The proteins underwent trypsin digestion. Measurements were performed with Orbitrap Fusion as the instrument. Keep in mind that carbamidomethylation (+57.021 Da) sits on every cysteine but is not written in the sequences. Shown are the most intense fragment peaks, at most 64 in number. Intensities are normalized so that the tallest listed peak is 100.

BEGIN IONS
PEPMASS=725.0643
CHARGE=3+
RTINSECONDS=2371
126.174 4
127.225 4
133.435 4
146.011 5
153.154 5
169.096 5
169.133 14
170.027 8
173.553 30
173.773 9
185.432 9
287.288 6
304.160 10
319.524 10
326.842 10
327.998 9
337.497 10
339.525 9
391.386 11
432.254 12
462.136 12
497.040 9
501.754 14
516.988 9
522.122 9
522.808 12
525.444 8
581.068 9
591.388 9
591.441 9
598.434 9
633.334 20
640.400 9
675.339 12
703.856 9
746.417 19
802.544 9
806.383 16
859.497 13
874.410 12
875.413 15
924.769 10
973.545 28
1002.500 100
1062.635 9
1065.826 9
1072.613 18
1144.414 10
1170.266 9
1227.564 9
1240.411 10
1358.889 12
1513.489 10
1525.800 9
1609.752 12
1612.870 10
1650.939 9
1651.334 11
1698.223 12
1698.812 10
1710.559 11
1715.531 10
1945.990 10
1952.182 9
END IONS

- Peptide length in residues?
  Residues: 18.

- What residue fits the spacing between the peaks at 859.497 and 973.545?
  Spacing 114.048 -> asparagine (N), residue mass 114.043.

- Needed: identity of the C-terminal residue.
  K, lysine.

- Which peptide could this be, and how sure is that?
  KNINYILNVVPVMQDERK
Match probability: 0.99

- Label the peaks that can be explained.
  y8 1002.500
b8 973.545
b5 633.334
b6 746.417
b9 1072.613
y6 806.383
y8++ 501.754
b7 859.497
y3 432.254
y5 675.339

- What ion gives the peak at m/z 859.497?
  It is b7 at m/z 859.497: the first 7 residues (KNINYIL), charge 1+.

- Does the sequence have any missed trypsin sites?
  Number missed: 2, directly after K1 and R17.